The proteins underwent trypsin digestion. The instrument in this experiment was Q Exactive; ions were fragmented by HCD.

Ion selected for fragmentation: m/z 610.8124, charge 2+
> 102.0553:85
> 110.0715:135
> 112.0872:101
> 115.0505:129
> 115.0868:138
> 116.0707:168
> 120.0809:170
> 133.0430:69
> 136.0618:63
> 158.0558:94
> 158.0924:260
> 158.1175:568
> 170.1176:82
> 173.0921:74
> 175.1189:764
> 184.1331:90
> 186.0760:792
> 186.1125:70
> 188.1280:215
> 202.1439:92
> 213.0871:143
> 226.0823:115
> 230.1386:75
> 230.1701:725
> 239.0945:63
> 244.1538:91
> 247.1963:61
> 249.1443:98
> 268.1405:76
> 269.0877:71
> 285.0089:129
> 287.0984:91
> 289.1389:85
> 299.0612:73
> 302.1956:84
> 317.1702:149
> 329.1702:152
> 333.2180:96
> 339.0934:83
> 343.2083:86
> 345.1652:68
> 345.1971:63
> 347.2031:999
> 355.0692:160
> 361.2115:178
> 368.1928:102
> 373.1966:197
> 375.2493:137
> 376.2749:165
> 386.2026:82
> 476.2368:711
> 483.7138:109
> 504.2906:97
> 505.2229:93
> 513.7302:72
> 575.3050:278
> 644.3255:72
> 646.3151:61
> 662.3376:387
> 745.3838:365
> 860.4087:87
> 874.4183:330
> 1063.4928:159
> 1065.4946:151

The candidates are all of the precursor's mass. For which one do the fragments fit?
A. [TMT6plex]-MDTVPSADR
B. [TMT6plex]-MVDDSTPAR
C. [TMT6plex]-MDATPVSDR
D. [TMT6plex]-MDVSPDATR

D fits best.

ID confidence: very strong, 99%
Annotated peaks:
y3	347.2031
y1	175.1189
whole tag	230.1701
b2	476.2368
b4	662.3376
y7	745.3838
b6	874.4183
b3	575.3050
y1-NH3	158.0924
y7^2	373.1966
b1	361.2115
int. PD	213.0871
imm(R-NH3)	112.0872
a1	333.2180
y8	860.4087
int. AT	173.0921
b4-H2O	644.3255
y6	646.3151